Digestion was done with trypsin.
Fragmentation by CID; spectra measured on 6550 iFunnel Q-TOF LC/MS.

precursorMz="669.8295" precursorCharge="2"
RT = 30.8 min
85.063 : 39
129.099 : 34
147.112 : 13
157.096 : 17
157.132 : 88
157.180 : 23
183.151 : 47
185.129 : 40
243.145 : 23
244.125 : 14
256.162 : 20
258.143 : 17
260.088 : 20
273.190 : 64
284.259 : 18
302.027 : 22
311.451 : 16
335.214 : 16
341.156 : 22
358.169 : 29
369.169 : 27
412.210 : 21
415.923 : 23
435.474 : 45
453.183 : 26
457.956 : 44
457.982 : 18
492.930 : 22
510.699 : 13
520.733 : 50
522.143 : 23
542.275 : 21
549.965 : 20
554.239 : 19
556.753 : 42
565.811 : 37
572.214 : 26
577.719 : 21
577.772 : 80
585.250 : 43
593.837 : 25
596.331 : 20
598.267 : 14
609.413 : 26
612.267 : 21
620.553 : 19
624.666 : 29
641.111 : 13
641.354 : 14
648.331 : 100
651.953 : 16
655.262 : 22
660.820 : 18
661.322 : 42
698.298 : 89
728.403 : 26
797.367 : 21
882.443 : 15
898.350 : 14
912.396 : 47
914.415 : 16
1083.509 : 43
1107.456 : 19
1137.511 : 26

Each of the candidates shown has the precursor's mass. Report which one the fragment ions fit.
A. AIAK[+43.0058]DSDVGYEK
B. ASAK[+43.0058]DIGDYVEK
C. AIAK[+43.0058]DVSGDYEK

Choice C (AIAK[+43.0058]DVSGDYEK).

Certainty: 90%
Assigned peaks: y1 (147.112) | y4 (554.239) | y6 (698.298) | y7 (797.367) | y8 (912.396) | y9 (1083.509) | y10^2 (577.772) | b2 (185.129) | b3 (256.162) | b6 (641.354) | b7 (728.403) | y2-18 (258.143) | y10-17 (1137.511) | b9-18 (882.443) | a2 (157.132) | prec-18^2 (660.820) | prec-17^2 (661.322) | int(SGD) (260.088) | int(AK[+43.0058]D) (358.169)